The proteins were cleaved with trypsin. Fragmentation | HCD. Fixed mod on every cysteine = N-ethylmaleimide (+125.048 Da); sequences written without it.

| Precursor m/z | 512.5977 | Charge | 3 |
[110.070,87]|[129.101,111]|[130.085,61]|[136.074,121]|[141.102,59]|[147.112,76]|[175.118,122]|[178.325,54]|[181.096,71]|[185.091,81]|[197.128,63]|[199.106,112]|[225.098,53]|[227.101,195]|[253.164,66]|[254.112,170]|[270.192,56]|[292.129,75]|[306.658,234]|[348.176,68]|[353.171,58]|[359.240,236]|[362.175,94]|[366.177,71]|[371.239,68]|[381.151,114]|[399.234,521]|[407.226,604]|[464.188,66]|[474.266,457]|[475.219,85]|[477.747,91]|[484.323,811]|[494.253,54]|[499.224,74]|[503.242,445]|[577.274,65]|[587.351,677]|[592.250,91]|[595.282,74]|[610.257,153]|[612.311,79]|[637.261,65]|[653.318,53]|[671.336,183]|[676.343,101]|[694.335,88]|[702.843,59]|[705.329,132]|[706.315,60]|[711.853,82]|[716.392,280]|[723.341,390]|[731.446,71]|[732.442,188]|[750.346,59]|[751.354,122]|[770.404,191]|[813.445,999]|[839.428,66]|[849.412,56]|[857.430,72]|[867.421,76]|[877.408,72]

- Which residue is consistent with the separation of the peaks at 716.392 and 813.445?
  The observed gap, 97.053, agrees with the residue mass of proline (P), 97.053.

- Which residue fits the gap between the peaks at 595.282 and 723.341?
  Between the peaks lies a gap of 128.059, matching glutamine (Q), for which the residue mass is 128.059.

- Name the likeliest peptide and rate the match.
  IDHQTQPELDLAR, 0.99

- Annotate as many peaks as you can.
  110.070 imm H | 175.118 y1+ | 199.106 internal PE-CO | 227.101 internal PE | 353.171 b6-H2O++ | 359.240 y3+ | 362.175 b6++ | 366.177 b3+ | 381.151 internal DHQ | 407.226 y7++ | 474.266 y4+ | 475.219 b8++ | 577.274 b5-H2O+ | 587.351 y5+ | 595.282 b5+ | 702.843 y12-H2O++ | 705.329 b6-H2O+ | 706.315 b6-NH3+ | 711.853 y12++ | 716.392 y6+ | 723.341 b6+ | 813.445 y7+